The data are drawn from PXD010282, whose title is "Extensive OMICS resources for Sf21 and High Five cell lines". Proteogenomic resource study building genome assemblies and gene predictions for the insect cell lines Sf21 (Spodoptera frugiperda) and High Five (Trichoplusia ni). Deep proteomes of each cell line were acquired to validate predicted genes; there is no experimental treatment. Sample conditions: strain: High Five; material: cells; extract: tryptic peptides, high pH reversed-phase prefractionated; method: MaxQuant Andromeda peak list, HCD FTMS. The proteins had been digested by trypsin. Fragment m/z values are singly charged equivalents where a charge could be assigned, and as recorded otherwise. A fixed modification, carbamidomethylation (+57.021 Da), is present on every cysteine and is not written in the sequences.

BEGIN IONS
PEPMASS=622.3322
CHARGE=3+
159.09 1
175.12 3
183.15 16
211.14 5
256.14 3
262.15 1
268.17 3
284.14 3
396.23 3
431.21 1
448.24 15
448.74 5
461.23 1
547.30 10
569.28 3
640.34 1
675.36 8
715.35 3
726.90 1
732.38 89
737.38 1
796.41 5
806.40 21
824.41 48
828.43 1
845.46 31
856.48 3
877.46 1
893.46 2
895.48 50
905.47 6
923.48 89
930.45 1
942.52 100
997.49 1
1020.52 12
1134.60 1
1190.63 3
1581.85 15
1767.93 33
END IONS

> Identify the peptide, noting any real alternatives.
PWERPASVPIGQVWSR
How sure: 99%
Lower-ranked matches: none close

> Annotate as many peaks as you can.
159.09 [immonium W], 175.12 [y1+], 183.15 [PI-CO internal], 211.14 [PI internal], 256.14 [a2+], 262.15 [y2+], 268.17 [PIG internal], 284.14 [b2+], 396.23 [PIGQ internal], 431.21 [y3-NH3+], 448.24 [y3+], 547.30 [y4+], 569.28 [b4+], 640.34 [y12-NH3++], 675.36 [y5+], 715.35 [y6-NH3+], 726.90 [y13++], 732.38 [y6+], 737.38 [b6+], 796.41 [a7+], 806.40 [b7-H2O+], 824.41 [b7+], 828.43 [y7-NH3+], 845.46 [y7+], 895.48 [a8+], 905.47 [b8-H2O+], 923.48 [b8+], 942.52 [y8+], 1020.52 [b9+], 1190.63 [b11+], 1581.85 [y14+], 1767.93 [y15+]

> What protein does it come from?
Uncharacterized protein LOC118280385 isoform X1 (LOC118280385, A0A9R0E322, Spodoptera frugiperda), residues 2 to 17 (other genes whose proteins hold it: 2).